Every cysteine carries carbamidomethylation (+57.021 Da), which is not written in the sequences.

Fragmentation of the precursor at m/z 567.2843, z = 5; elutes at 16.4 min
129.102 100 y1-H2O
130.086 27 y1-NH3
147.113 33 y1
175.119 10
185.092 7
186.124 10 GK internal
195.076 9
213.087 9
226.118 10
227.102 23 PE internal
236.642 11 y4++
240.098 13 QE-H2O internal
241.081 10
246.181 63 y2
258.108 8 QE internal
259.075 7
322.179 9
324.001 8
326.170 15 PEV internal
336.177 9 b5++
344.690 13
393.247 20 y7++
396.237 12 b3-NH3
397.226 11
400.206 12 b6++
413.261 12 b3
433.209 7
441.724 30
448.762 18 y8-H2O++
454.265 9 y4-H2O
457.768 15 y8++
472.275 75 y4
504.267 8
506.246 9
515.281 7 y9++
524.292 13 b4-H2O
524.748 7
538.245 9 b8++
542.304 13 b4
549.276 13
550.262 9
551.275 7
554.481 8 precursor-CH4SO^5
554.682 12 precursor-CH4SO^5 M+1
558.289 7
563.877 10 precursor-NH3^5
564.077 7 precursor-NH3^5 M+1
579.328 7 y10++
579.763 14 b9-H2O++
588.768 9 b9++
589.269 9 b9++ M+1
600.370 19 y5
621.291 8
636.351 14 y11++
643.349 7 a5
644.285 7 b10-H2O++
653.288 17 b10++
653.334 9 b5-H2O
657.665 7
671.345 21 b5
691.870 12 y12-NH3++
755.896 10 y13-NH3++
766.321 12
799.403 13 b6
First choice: RKQEEQM(+15.99)ETEQQNKDEGKKPEVK (prob. 99%)
Chemical formula: C115H194N36O45S
Calculated monoisotopic mass: 2831.3719 Da
Mass error: +4.6 ppm
Intensity explained: 76%
Bond coverage: 16 of 22
From protein: PC4 and SFRS1-interacting protein (PSIP1, O75475)
Location: 316-338
Precursor neutral mass: 2831.385 Da
Order not fixed by the main ion series: R1-Q3, M7-E8, G17-K18, P20-E21

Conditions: The analysed material came from Homo sapiens. Digestion enzyme: trypsin. Fragmented by HCD.